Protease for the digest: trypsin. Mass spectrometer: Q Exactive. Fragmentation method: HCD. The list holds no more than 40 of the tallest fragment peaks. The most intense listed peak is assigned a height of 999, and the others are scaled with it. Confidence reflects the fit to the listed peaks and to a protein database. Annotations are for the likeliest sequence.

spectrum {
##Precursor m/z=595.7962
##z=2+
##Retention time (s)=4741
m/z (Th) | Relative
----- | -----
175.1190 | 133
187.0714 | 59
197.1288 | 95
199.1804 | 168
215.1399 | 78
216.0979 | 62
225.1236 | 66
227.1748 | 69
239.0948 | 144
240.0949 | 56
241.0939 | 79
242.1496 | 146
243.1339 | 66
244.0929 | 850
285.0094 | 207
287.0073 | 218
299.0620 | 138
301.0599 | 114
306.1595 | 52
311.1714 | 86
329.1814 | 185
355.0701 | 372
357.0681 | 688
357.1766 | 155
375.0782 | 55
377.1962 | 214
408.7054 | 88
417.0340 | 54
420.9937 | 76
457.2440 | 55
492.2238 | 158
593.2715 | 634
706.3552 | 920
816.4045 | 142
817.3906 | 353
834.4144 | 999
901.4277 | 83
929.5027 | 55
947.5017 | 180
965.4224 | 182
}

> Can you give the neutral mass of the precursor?
In daltons, 1189.578, from (m/z − 1.00728) × 2.

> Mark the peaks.
y1 = 175.12 | int GE = 187.07 | int LT-H2O = 197.13 | int LT = 215.14 | a3 = 216.10 | int EI-H2O = 225.12 | int IQ = 242.15 | int EI = 243.13 | b3 = 244.09 | y2 = 306.16 | a4 = 329.18 | b4 = 357.18 | y3 = 377.20 | y7-H2O++ = 408.71 | y4 = 492.22 | y5 = 593.27 | y6 = 706.36 | y7-H2O = 816.40 | y7-NH3 = 817.39 | y7 = 834.41 | y8 = 947.50

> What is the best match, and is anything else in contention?
GGEIQLTDAMR - confident

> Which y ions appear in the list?
y1, y2, y3, y4, y5, y6, y7 and y8.

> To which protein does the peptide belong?
UTP--glucose-1-phosphate uridylyltransferase (galF, O67602), residues 225 to 235.

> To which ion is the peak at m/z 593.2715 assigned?
m/z 593.2715 is identified as y5, representing the last 5 residues (TDAMR), charge 1+.